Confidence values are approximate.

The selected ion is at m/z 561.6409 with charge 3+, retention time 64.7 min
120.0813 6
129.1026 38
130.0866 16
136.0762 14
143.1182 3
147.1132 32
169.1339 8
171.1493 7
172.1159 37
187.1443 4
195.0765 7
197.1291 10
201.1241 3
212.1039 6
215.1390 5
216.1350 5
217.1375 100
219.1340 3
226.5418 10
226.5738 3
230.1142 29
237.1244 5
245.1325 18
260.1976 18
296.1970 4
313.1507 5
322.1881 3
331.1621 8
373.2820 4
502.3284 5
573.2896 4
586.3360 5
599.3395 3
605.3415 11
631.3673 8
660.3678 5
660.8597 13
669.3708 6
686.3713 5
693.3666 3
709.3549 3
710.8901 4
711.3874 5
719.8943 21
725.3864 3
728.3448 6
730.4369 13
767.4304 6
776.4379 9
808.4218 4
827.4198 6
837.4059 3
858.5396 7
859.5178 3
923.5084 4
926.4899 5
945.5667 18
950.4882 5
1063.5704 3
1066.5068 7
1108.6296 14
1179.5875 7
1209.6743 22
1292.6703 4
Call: MLTQTYSKVEEILK
Conf.: 99%
Alternatives: none found
Mods: none
Chemical formula: C75H127N17O24S
Error: +2.9 ppm
Bond coverage: 13 of 13
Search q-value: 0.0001
Source protein: NADH-quinone oxidoreductase, E subunit (Ferpe_0860, H9UBT1)
Organism: Fervidobacterium pennivorans
Order taken from the database: none
Identified fragments: 129.1026 [y1-H2O], 130.0866 [y1-NH3], 136.0762 [Imm-Y], 147.1132 [y1], 187.1443 [y3²⁺], 197.1291 [int. LT-H2O], 212.1039 [int. TQ-H2O], 215.1390 [int. LT], 216.1350 [int. SK], 217.1375 [a2], 230.1142 [int. TQ], 245.1325 [b2], 260.1976 [y2], 313.1507 [int. TQT-H2O], 331.1621 [int. TQT], 373.2820 [y3], 502.3284 [y4], 605.3415 [y10²⁺], 631.3673 [y5], 660.3678 [y11-H2O²⁺], 660.8597 [y11-NH3²⁺], 669.3708 [y11²⁺], 710.8901 [y12-H2O²⁺], 711.3874 [y12-NH3²⁺], 719.8943 [y12²⁺], 730.4369 [y6], 767.4304 [y13-H2O²⁺], 776.4379 [y13²⁺], 858.5396 [y7], 945.5667 [y8], 1108.6296 [y9], 1209.6743 [y10]

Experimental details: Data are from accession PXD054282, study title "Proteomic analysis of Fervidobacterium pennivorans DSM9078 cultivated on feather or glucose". The sample was prepared from Fervidobacterium pennivorans DSM 9078. Digestion of the proteins employed trypsin. The mass spectrometer used for acquisition was Orbitrap Exploris 480.